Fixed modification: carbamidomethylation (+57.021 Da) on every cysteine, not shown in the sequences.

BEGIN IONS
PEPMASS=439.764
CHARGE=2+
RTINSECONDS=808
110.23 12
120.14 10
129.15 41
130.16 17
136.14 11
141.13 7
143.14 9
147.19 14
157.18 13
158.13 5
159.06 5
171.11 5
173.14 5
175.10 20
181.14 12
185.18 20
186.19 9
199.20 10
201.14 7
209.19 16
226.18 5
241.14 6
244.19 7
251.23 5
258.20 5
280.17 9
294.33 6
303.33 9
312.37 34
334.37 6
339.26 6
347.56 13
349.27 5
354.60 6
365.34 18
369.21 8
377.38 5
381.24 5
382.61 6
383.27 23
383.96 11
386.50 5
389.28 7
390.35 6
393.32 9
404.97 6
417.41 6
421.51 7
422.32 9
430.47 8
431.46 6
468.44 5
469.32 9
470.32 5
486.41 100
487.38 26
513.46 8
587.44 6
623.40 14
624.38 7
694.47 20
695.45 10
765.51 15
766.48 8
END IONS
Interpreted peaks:
mz,ion
110.23,H immonium
157.18,a2 or y1-H2O
175.10,y1
185.18,b2
312.37,y5^2+
383.27,y7^2+
389.28,y3
393.32,b4
468.44,y4-H2O
469.32,y4-NH3
486.41,y4
487.38,y4 isotope
623.40,y5
624.38,y5 isotope
694.47,y6
695.45,y6 isotope
765.51,y7
766.48,y7 isotope
Candidate: IAAHPTLR
Conf.: 99%
Other contenders: none close
Elemental formula: C39H67N13O10
Calculated monoisotopic mass: 877.5134 Da
Cleavages seen: 6 of 7
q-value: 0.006
Protein match: Sorting nexin-2 (A0A913Y7U5)
Protein positions: 206-213
Precursor neutral mass: 877.513 Da
Residues whose order the peaks leave open: T6-L7

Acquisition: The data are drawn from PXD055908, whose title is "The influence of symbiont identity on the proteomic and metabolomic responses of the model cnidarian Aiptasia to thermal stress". The sample comes from Exaiptasia diaphana. Recorded for this sample: material: host tissue fraction (symbionts removed). The digestion used trypsin. MS instrument: Orbitrap Fusion Lumos | fragmentation: HCD. Fragment m/z values are accurate only to about 0.5.